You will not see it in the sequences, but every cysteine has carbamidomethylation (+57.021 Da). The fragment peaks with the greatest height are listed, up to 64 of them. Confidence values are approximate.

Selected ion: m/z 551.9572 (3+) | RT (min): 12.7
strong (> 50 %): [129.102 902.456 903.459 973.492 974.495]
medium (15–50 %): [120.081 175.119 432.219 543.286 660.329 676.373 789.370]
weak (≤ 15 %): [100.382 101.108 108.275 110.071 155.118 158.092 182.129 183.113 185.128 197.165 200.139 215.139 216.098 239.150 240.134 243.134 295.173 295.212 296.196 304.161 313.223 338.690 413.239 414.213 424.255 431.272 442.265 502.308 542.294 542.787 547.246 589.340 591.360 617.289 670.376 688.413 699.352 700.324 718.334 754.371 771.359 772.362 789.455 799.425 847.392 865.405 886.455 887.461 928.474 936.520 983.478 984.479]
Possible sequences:
1. KQSSEGTFLSSAQKR - 99%
PTMs: none | Formula: C69H116N22O25 | Monoisotopic mass: 1652.8482 Da | Backbone bonds with an ion: 9 of 14 | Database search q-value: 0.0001 | Source protein: Isoform 5 of TOM1-like protein 2 (TOM1L2, Q6ZVM7-5) | Observed mass: 1652.850 Da | Order not fixed by the main ion series: K1-Q2, S3-G6, Q13-K14
Peaks accounted for:
m/z 101.108: a1+
m/z 120.081: b2-H2O++
m/z 158.092: y1-NH3+
m/z 175.119: y1+
m/z 239.150: b2-H2O+
m/z 240.134: b2-NH3+
m/z 295.173: y5++
m/z 338.690: y6++
m/z 431.272: y3+
m/z 502.308: y4+
m/z 589.340: y5+
m/z 617.289: b6+
m/z 676.373: y6+
m/z 699.352: y13++
m/z 700.324: b7-H2O+
m/z 718.334: b7+
m/z 754.371: y14-H2O++
m/z 789.455: y7+
m/z 847.392: b8-H2O+
m/z 865.405: b8+
m/z 936.520: y8+

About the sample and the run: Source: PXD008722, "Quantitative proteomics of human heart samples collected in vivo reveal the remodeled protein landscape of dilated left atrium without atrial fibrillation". Source species: Homo sapiens. Sample details: material: right atrium biopsy; clinical group: mitral valve regurgitation; fraction: 10. Protease: trypsin. The instrument was Q Exactive, and the fragmentation method was HCD.